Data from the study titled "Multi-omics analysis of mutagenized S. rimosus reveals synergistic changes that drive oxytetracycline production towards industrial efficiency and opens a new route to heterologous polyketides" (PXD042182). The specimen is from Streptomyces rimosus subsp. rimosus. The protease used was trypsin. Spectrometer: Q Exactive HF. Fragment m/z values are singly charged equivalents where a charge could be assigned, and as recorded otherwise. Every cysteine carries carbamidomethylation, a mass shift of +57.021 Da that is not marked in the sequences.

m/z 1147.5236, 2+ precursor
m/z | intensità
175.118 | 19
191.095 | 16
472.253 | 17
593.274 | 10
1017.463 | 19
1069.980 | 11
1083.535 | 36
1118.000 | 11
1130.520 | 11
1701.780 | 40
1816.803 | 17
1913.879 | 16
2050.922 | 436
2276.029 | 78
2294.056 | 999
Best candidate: KDHPDEACGMVAGPAGSGRPER (0.60)
Precursor neutral mass: 2293.033 Da
Fragment ions:
175.118  y1
1701.780  y17
1816.803  y18
1913.879  y19
2050.922  y20
593.274  b5
1017.463  y20-NH3 2+
2294.056  precursor